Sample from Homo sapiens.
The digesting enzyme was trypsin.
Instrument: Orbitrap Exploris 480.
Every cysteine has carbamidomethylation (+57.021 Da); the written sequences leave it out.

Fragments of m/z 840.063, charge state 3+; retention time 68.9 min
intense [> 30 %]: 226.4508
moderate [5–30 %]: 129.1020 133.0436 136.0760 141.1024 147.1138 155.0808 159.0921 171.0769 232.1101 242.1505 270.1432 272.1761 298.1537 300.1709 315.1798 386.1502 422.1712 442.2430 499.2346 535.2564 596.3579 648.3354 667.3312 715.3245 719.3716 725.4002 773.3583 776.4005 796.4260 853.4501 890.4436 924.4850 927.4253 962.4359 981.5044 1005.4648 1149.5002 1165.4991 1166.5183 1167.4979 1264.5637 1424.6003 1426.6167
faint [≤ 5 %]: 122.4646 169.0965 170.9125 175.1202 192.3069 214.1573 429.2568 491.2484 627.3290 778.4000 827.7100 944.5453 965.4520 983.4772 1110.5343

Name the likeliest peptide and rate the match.
1. IWKPAPCQICVCDNGAILCDK (99%)

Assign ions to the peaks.
ion	m/z
y1	147.11
y3	422.17
y4	535.26
y5	648.34
y6	719.37
y7	776.40
y8	890.44
y9	1005.46
y10	1165.50
y11	1264.56
y12	1424.60
b2	300.17
b5	596.36
b7	853.45
b8	981.50
b8 2+	491.25
y1-H2O	129.10
b16-NH3 2+	927.43
b17-H2O 2+	983.48
a2	272.18
int GAI	242.15
int PCQ	386.15
int PCQI	499.23
C(cam) immonium	133.04
W immonium	159.09